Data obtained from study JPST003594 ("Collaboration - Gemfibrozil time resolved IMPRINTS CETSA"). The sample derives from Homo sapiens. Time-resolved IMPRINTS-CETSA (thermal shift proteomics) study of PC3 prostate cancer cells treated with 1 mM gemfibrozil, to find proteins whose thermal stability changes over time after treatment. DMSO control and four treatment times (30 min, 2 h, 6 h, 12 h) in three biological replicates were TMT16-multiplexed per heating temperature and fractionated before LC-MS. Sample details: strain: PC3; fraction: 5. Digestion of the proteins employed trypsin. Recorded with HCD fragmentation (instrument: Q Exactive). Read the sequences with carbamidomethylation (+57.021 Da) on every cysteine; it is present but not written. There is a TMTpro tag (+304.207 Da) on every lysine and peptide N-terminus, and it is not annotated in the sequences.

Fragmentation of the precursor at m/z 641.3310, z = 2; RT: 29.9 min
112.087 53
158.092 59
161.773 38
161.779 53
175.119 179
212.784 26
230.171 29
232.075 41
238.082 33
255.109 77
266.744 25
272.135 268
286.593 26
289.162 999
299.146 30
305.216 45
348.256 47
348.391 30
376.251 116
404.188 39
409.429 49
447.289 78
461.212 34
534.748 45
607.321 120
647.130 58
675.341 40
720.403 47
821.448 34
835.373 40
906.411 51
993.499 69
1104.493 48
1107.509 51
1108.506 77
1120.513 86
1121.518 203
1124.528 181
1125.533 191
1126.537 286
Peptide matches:
#1 AACITGDNR - firm
Bond coverage: 8 of 8; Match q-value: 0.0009; Source protein: Adenosine kinase (ADK, P55263); Measured neutral mass: 1280.647 Da; Peptide ends: one end was not made by the enzyme; Order not fixed by the main ion series: none
Ions assigned:
y1: 175.12
y2: 289.16
y3: 404.19
y4: 461.21
y6: 675.34
y7: 835.37
y8: 906.41
b1: 376.25
b2: 447.29
b3: 607.32
b4: 720.40
b5: 821.45
b7: 993.50
y1-NH3: 158.09
y2-NH3: 272.14
a1: 348.26
internal AC: 232.08
imm(R-NH3): 112.09
cleaved tag: 305.22